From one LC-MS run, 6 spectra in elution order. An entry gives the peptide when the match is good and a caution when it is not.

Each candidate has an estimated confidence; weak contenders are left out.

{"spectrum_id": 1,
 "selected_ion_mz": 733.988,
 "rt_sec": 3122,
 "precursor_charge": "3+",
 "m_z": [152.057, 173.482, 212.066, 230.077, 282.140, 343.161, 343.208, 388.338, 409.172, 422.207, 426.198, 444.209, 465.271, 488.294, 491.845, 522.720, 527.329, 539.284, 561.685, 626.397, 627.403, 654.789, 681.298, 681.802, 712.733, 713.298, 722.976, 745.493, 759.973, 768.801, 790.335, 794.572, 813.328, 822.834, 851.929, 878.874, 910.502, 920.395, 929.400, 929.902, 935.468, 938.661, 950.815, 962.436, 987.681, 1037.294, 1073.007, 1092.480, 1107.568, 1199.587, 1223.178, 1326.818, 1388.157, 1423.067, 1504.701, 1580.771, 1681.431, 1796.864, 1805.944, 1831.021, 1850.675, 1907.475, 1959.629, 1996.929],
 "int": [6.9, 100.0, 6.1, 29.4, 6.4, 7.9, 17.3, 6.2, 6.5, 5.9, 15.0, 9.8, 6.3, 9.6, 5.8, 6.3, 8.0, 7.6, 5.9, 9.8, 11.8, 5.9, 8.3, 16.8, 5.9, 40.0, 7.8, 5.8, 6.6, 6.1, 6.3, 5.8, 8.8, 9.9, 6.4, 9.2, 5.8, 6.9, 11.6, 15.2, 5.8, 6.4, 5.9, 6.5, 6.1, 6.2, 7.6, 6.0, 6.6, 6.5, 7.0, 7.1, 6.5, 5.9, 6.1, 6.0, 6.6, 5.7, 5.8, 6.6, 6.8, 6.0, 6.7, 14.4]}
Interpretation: DNLTLW[+31.9898]TSEM[+15.9949]QDDDKNRA (prob. 0.40)
Identified fragments:
488.294 y4
713.298 y12^2
878.874 y14^2
929.400 y15^2
230.077 b2
343.161 b3
444.209 b4
1092.480 b9
681.298 y12-CH4SO^2
813.328 y13-H2O^2
920.395 y15-H2O^2
212.066 b2-H2O
426.198 b4-H2O
539.284 b5-H2O
929.902 y15^2 isotope

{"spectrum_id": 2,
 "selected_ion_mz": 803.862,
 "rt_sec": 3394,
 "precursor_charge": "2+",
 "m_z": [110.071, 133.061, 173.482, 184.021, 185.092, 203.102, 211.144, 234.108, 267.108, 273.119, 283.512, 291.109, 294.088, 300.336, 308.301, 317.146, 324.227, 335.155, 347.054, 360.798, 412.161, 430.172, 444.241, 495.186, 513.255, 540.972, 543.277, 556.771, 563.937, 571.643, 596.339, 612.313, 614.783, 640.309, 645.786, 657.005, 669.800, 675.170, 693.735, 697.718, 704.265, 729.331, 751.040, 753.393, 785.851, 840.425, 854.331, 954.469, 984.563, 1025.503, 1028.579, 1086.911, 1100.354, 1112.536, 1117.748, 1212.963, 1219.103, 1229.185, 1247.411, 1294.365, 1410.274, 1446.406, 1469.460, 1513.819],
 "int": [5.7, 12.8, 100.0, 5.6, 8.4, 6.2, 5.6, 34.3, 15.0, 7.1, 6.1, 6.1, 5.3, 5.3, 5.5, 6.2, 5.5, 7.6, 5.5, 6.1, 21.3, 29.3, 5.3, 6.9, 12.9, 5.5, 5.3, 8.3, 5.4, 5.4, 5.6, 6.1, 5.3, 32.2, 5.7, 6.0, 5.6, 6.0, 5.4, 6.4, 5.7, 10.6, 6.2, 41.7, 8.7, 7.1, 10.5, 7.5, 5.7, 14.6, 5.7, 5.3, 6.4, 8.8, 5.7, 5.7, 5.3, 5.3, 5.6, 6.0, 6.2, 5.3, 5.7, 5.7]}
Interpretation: HEYPIISNASC[+57.0215]TTN (prob. 0.99)
Calculated monoisotopic mass: 1605.7093 Da | Matched intensity: 50% | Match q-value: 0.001 | Source protein: Glyceraldehyde-3-phosphate dehydrogenase A, chloroplastic (GAPA, P50362) | Organism: Chlamydomonas reinhardtii
Identified fragments:
133.061 y1
234.108 y2
335.155 y3
495.186 y4
854.331 y8
267.108 b2
430.172 b3
640.309 b5
753.393 b6
840.425 b7
954.469 b8
1025.503 b9
513.255 b9^2
1112.536 b10
556.771 b10^2
317.146 y3-H2O
412.161 b3-H2O
612.313 a5
185.092 TT-H2O internal
203.102 TT internal
211.144 PI internal
273.119 SNA internal
324.227 PII internal
596.339 PIISNA internal
110.071 H immonium

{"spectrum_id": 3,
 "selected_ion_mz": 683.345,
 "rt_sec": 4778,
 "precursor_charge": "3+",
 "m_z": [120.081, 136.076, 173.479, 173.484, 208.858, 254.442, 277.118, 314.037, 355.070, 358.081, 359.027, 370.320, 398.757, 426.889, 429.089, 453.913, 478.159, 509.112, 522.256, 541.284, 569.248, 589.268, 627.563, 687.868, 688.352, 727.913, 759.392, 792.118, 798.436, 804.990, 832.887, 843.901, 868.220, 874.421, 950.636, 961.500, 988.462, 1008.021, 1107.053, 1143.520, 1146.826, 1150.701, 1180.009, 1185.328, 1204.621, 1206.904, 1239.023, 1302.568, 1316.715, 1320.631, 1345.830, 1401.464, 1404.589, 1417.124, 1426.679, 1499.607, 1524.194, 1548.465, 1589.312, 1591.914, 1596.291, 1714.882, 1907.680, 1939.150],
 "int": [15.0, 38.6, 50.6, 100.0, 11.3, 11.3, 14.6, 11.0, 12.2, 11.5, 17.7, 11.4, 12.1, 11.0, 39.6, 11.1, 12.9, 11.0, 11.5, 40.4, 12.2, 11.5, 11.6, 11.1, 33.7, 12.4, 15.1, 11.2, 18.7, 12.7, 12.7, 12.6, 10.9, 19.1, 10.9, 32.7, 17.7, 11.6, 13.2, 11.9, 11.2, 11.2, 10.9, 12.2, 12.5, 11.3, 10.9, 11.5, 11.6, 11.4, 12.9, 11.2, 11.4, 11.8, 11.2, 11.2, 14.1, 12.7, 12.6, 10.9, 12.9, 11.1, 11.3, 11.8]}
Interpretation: KLAAN[+0.9840]ADLYVNDAFGTAHR (prob. 0.85)
Calculated monoisotopic mass: 2047.0123 Da | Matched intensity: 23% | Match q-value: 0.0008
Identified fragments:
541.284 y5
688.352 y6
759.392 y7
874.421 y8
988.462 y9
832.887 y15^2
798.436 b8
961.500 b9
120.081 F immonium
136.076 Y immonium

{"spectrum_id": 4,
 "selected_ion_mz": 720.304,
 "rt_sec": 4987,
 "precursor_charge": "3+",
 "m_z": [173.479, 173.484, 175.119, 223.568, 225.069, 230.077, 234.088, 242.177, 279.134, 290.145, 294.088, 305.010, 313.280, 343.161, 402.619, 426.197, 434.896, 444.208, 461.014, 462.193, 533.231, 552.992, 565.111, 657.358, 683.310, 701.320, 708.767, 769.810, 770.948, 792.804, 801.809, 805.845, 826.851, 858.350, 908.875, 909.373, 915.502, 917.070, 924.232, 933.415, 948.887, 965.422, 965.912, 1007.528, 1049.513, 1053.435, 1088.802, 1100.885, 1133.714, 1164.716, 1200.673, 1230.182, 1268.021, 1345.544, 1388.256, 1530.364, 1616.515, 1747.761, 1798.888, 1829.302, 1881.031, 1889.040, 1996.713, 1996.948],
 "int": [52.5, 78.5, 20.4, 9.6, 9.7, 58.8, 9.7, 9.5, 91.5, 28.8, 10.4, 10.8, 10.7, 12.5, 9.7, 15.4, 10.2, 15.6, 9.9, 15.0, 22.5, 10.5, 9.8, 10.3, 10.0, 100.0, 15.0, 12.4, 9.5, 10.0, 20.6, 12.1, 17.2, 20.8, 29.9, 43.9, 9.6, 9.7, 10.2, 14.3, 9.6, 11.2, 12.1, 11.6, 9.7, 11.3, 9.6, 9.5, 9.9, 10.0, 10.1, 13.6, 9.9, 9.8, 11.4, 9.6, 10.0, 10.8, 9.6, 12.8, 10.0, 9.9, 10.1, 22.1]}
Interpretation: DNLTLWTSDM[+15.9949]QDPAAGDDR with a sodium ion in place of a proton (+21.982 Da); the site is not settled (prob. 0.85)
Source protein: 14-3-3-like protein (P52908) | Organism: Chlamydomonas reinhardtii
Identified fragments:
175.119 y1
290.145 y2
462.193 y4
533.231 y5
701.320 y7
708.767 y13^2
801.809 y14^2
858.350 y15^2
908.875 y16^2
965.422 y17^2
230.077 b2
343.161 b3
444.208 b4
683.310 y7-H2O
769.810 y14-CH4SO^2
792.804 y14-H2O^2
933.415 y17-CH4SO^2
426.197 b4-H2O
909.373 y16^2 isotope

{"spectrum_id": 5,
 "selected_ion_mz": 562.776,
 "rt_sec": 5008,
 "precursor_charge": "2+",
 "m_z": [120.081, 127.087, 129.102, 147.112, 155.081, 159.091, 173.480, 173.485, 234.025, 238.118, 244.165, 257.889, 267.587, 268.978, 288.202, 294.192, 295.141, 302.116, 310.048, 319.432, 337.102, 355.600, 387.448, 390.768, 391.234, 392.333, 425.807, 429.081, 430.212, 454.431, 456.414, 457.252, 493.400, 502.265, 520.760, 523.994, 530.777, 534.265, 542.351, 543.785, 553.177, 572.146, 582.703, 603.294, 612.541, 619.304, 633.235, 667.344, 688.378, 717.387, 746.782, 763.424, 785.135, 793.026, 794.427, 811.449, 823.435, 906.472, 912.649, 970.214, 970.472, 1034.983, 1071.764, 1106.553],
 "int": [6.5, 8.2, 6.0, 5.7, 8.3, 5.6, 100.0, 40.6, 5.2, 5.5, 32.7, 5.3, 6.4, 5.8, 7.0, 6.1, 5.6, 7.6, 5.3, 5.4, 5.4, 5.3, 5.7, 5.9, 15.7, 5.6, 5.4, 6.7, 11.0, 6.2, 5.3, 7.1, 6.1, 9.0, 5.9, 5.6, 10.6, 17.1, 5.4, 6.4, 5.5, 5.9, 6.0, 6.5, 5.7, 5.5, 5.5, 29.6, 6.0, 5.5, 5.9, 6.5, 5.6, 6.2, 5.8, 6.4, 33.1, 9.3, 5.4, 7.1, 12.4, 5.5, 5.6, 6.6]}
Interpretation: GPM[+15.9949]GVFEFPK (prob. 0.99)
Calculated monoisotopic mass: 1123.5372 Da | Matched intensity: 35% | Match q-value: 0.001 | Source protein: Phosphoglycerate kinase (CHLRE_11g467770v5, A8JC04) | Organism: Chlamydomonas reinhardtii
Identified fragments:
147.112 y1
244.165 y2
391.234 y3
667.344 y5
823.435 y7
970.472 y8
534.265 y9^2
155.081 b2
302.116 b3
129.102 y1-H2O
502.265 y4-H2O
906.472 y8-CH4SO
238.118 b3-CH4SO
295.141 b4-CH4SO
127.087 a2
530.777 p-CH4SO^2
120.081 F immonium

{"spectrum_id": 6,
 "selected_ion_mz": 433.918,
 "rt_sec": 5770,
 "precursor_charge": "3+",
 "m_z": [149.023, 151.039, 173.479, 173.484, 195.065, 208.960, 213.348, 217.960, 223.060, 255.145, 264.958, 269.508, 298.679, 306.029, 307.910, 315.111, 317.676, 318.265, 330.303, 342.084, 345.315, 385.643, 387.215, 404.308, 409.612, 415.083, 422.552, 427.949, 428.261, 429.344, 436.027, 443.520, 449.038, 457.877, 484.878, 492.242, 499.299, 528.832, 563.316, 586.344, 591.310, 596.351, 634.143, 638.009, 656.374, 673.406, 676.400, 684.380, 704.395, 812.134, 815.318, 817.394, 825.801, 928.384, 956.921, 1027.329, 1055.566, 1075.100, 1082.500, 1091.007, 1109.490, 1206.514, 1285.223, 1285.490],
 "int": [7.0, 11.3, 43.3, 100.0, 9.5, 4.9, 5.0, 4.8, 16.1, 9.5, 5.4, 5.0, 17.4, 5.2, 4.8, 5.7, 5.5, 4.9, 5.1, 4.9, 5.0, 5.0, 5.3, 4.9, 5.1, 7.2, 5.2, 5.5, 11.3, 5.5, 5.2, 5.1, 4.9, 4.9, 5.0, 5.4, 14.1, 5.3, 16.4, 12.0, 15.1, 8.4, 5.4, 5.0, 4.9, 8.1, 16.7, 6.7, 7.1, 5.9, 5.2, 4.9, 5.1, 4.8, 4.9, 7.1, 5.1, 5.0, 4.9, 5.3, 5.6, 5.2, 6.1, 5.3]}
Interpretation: GADLIVIPAGVPR and a sodium ion in place of a proton (+21.982 Da), position not fixed by the fragments (prob. 0.90)
Source protein: malate dehydrogenase (MDH2, P93106) | Organism: Chlamydomonas reinhardtii
Identified fragments:
428.261 y4
499.299 y5
596.351 y6
298.679 y6^2
586.344 y11^2
492.242 b5
591.310 b6
704.395 b7
255.145 y2-NH3
563.316 a6
676.400 a7

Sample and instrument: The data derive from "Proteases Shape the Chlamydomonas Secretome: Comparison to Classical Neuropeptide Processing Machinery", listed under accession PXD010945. The sample material stems from Chlamydomonas reinhardtii. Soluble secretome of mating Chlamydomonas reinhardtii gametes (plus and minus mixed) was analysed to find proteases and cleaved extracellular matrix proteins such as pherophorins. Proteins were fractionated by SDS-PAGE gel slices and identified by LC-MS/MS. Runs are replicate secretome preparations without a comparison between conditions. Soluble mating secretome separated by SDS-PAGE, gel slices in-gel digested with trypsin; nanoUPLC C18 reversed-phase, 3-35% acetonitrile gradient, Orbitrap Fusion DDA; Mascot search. Sample conditions: material: soluble secretome of mating gametes; extract: SDS-PAGE gel slice, tryptic digest. The peptides come from proteins digested with trypsin. Instrument used: Orbitrap Fusion. Fragmentation used: HCD.